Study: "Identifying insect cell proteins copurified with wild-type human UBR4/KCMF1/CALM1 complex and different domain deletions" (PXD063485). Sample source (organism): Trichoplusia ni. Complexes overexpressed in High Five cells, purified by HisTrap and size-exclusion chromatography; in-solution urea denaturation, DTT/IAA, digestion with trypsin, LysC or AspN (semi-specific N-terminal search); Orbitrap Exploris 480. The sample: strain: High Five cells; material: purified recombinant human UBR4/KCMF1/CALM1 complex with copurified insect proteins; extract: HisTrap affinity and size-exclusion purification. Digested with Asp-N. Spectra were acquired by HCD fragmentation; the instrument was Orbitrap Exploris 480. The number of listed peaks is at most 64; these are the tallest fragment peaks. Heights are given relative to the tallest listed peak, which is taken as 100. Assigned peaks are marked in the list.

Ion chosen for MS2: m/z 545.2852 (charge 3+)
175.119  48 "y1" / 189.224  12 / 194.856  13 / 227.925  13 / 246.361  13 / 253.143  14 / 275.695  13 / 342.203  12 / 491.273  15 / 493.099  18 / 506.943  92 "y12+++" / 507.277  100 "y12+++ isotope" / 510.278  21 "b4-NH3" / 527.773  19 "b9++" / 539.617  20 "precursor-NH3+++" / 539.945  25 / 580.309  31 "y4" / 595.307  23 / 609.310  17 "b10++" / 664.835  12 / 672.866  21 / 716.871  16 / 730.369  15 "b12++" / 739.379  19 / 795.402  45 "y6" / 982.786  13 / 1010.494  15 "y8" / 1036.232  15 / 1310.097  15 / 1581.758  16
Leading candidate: DRRVPSQSQYIER
Certainty: probable
Mods: none
Elemental formula: C68H112N24O23
Precursor error: +0.3 ppm
Share of listed intensity explained: 59%
Bond coverage: 6 of 12
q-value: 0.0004
From protein: Uncharacterized protein LOC113495989 isoform X1 (LOC113495989, A0A7E5VRB3)
Residues: 1487-1499